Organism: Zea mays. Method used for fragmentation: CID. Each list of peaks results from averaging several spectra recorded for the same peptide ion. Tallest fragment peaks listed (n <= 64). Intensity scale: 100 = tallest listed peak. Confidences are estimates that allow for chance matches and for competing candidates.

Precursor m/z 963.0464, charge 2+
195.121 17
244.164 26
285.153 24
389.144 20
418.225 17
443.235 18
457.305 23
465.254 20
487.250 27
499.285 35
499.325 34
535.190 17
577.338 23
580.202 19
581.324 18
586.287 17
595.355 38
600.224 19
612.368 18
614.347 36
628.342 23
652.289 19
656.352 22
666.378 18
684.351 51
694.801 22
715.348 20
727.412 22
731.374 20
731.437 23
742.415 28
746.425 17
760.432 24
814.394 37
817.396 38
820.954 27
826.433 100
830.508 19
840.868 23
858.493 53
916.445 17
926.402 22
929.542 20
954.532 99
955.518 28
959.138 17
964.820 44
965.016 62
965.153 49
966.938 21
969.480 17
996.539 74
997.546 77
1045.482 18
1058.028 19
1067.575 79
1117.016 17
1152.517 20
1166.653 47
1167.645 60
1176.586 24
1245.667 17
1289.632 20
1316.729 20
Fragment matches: y4 499.325 | y5 +D 614.347 | y7 +PD 826.433 | y9 +GL 996.539 | y10 +A 1067.575 | y11 +V 1166.653 | y15 2+ 820.954 | b3 +QGV 285.153 | b5 +LT 499.285 | b6 +L 612.368 | b8 +FV 858.493 | b9 +A 929.542 | b6-NH3 595.355 | b7-NH3 742.415 | a8 830.508 | precursor-NH3 2+ 954.532 | y9 iso1 997.546 | y11 iso1 1167.645
Candidates:
  QGVLTLFVAGLPDDVKPR | 0.99
Modified residues: none; Chemical formula: C88H145N23O25; Matched intensity: 44%; Backbone bonds with an ion: 9 of 17; Order taken from the database: Q1-V3, L4-T5, G10-L11, P12-D13, V15-R18